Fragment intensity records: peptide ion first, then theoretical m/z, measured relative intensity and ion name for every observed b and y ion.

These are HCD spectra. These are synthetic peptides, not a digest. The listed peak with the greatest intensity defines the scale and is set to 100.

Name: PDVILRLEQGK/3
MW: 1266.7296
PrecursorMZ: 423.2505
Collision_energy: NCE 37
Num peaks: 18
147.113 44 y1
204.134 66 y2
213.087 100 b2
312.155 29 b3
332.193 13 y3
347.716 9 b6^2
422.256 13 y7^2
425.239 7 b4
461.235 8 y4
478.798 36 y8^2
528.332 16 y9^2
574.320 16 y5
585.846 20 y10^2
694.425 5 b6
730.421 24 y6
843.505 85 y7
936.551 7 b8
956.589 67 y8

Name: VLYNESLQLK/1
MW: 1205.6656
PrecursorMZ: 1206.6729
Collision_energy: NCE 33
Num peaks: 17
147.113 8 y1
213.160 32 b2
260.197 26 y2
376.223 18 b3
388.255 65 y3
490.266 21 b4
501.340 64 y4
588.372 100 y5
619.309 50 b5
706.341 33 b6
717.414 42 y6
819.425 35 b7
831.457 43 y7
947.483 44 b8
994.520 45 y8
1060.567 25 b9
1107.604 13 y9

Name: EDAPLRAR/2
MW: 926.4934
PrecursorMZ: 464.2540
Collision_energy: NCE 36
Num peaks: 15
175.119 16 y1
245.077 11 b2
246.156 5 y2
258.174 1 y4^2
306.701 19 y5^2
316.114 1 b3
342.219 100 y6^2
399.733 8 y7^2
402.257 1 y3
515.341 2 y4
612.394 6 y5
682.352 2 b6
683.431 1 y6
753.389 2 b7
798.458 1 y7

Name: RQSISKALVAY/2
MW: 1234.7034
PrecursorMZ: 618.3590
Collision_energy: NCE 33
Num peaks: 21
182.081 38 y1
253.118 44 y2
285.167 7 b2
350.709 8 b6^2
352.187 8 y3
386.227 90 b7^2
442.769 100 b8^2
465.271 2 y4
476.279 1 y9^2
485.283 58 b4
492.303 52 b9^2
527.822 29 b10^2
572.315 42 b5
664.403 1 y6
700.410 42 b6
751.435 1 y7
771.447 43 b7
884.531 33 b8
951.551 1 y9
983.600 12 b9
1054.637 1 b10

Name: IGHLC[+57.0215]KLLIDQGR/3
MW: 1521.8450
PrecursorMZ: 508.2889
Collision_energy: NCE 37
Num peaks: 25
171.113 2 b2
175.119 13 y1
232.140 7 y2
291.147 1 b5^2
308.172 55 b3
355.194 11 b6^2
360.199 100 y3
411.736 13 b7^2
421.256 14 b4
468.278 3 b8^2
471.790 2 y8^2
475.226 75 y4
551.805 4 y9^2
581.286 12 b5
588.310 84 y5
608.348 4 y10^2
701.394 69 y6
705.388 4 y12^2
709.381 16 b6
814.478 29 y7
822.465 13 b7
935.549 3 b8
942.573 11 y8
1102.604 10 y9
1215.688 6 y10

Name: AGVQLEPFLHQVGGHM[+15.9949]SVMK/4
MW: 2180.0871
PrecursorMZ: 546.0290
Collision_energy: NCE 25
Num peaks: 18
129.066 2 b2
147.113 12 y1
228.134 37 b3
356.193 11 b4
409.530 7 y11^3
469.277 9 b5
528.599 100 y14^3
545.263 14 y10^2
571.613 12 y15^3
609.308 36 y16^3
611.289 6 y5
651.994 20 y17^3
670.334 7 y12^2
679.001 20 b19^3
688.870 9 b13^2
792.395 55 y14^2
856.916 9 y15^2
913.458 7 y16^2

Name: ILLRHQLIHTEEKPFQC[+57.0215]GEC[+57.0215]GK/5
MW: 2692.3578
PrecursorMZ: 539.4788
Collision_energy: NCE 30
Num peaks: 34
147.113 54 y1
204.134 32 y2
227.175 72 b2
317.213 24 b5^2
355.633 9 y6^2
364.165 58 y3
375.573 17 b9^3
381.243 84 b6^2
409.256 10 b10^3
419.663 15 y7^2
437.785 63 b7^2
493.197 14 y8^2
493.208 14 y4
495.284 10 b12^3
496.361 12 b4
541.723 41 y9^2
550.229 76 y5
562.856 20 b9^2
569.580 89 y14^3
605.771 15 y10^2
644.970 14 y16^3
670.292 41 y11^2
710.260 100 y6
734.393 92 b18^3
742.423 22 b12^2
761.478 51 b6
785.337 71 y13^2
838.318 30 y7
853.867 59 y14^2
874.562 34 b7
910.409 14 y15^2
985.387 14 y8
987.646 16 b8
1082.439 36 y9

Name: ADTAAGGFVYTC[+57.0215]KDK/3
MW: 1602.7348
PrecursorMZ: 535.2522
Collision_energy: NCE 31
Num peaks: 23
147.113 31 y1
187.071 32 b2
262.140 9 y2
288.119 15 b3
359.156 4 b4
390.235 4 y3
407.692 10 y6^2
457.226 10 y7^2
530.760 11 y8^2
550.265 18 y4
559.271 15 y9^2
587.782 47 y10^2
623.300 100 y11^2
651.313 28 y5
658.819 43 y12^2
709.343 30 y13^2
766.856 8 y14^2
814.376 56 y6
913.445 29 y7
1060.513 5 y8
1117.535 6 y9
1174.556 9 y10
1245.593 8 y11

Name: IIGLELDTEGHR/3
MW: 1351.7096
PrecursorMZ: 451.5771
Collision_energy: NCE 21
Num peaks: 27
156.593 1 y2^2
175.119 1 y1
185.103 1 y3^2
227.175 13 b2
249.625 1 y4^2
284.197 2 b3
300.148 6 y5^2
312.178 1 y2
357.662 1 y6^2
369.199 3 y3
397.281 1 b4
414.204 3 y7^2
478.725 7 y8^2
498.242 2 y4
526.324 1 b5
535.267 3 y9^2
563.778 100 y10^2
599.290 4 y5
620.320 19 y11^2
639.408 1 b6
714.317 6 y6
754.435 1 b7
827.401 4 y7
855.482 1 b8
956.443 2 y8
1069.527 1 y9
1126.549 1 y10

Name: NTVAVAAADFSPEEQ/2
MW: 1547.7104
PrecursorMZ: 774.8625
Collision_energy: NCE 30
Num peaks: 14
147.076 51 y1
216.098 16 b2
276.119 14 y2
315.166 19 b3
386.203 32 b4
405.162 3 y3
485.272 12 b5
502.214 100 y4
556.309 10 b6
589.246 22 y5
627.346 6 b7
698.383 4 b8
813.410 5 b9
1047.510 4 b11

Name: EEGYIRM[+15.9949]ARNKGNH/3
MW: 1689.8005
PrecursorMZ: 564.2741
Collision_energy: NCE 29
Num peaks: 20
156.077 100 y1
259.092 9 b2
270.120 5 y2
316.114 2 b3
327.141 5 y3
398.712 2 y7^2
455.236 4 y4
472.230 4 y8^2
550.281 4 y9^2
561.772 4 b9^2
569.279 3 y5
606.823 3 y10^2
618.793 2 b10^2
682.841 6 b11^2
688.354 6 y11^2
711.351 6 b12^2
716.865 23 y12^2
748.362 2 b6
768.373 90 b13^2
781.386 5 y13^2

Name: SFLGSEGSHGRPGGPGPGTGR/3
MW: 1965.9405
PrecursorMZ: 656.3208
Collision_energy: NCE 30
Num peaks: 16
175.119 5 y1
235.108 38 b2
348.192 8 b3
405.213 3 b4
492.245 4 b5
533.281 11 y12^2
558.265 6 b11^2
601.810 10 y13^2
635.302 10 b13^2
645.327 11 y14^2
673.837 39 y15^2
738.359 20 y16^2
781.875 26 y17^2
810.385 100 y18^2
852.432 9 y10
866.927 51 y19^2